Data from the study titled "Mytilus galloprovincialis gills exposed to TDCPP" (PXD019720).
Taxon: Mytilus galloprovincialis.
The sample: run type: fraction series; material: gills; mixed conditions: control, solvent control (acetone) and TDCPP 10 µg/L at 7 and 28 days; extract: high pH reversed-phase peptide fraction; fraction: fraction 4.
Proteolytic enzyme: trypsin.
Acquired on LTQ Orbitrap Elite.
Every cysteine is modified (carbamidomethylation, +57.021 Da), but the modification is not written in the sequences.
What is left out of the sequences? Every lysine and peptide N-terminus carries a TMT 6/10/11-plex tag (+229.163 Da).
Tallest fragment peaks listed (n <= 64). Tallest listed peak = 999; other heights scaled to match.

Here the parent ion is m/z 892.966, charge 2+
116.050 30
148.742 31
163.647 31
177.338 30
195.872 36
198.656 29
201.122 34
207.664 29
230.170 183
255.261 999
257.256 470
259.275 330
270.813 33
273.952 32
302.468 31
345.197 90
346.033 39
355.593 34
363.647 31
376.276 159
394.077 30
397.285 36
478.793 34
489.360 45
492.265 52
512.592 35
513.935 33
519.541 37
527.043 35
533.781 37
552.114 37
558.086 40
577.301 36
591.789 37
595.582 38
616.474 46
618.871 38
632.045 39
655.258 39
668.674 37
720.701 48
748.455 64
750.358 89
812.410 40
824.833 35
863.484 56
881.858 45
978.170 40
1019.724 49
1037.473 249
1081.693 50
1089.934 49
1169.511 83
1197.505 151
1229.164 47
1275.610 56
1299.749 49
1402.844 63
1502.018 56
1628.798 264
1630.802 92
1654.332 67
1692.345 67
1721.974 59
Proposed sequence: DFSGNTADCVIK
ID confidence: 0.99
Mods: only the fixed ones
Chemical formula: C71[13C]8H127N17[15N]2O25S
From protein: Uncharacterized protein (MGAL_10B081996, A0A8B6C387)
Residues: 373-384
Organism: Mytilus galloprovincialis
Observed mass: 1783.917 Da
Termini: one end was not made by the enzyme
Stretches of unproven order: S3-N5, T6-A7
Matched peaks:
116.050 30 (?)
148.742 31 (?)
163.647 31 (?)
177.338 30 (?)
195.872 36 (?)
198.656 29 (?)
201.122 34 (?)
207.664 29 (?)
230.170 183 (intact tag)
255.261 999 (?)
257.256 470 (?)
259.275 330 (?)
270.813 33 (?)
273.952 32 (?)
302.468 31 (?)
345.197 90 (b(1))
346.033 39 (?)
355.593 34 (?)
363.647 31 (?)
376.276 159 (y(1))
394.077 30 (?)
397.285 36 (?)
478.793 34 (?)
489.360 45 (y(2))
492.265 52 (b(2))
512.592 35 (?)
513.935 33 (?)
519.541 37 (?)
527.043 35 (?)
533.781 37 (?)
552.114 37 (?)
558.086 40 (?)
577.301 36 (?)
591.789 37 (?)
595.582 38 (?)
616.474 46 (?)
618.871 38 (?)
632.045 39 (?)
655.258 39 (?)
668.674 37 (?)
720.701 48 (?)
748.455 64 (y(4))
750.358 89 (b(5))
812.410 40 (?)
824.833 35 (?)
863.484 56 (y(5))
881.858 45 (?)
978.170 40 (?)
1019.724 49 (?)
1037.473 249 (b(8))
1081.693 50 (?)
1089.934 49 (?)
1169.511 83 (a(9))
1197.505 151 (b(9))
1229.164 47 (?)
1275.610 56 (?)
1299.749 49 (?)
1402.844 63 (?)
1502.018 56 (?)
1628.798 264 (?)
1630.802 92 (?)
1654.332 67 (?)
1692.345 67 (?)
1721.974 59 (?)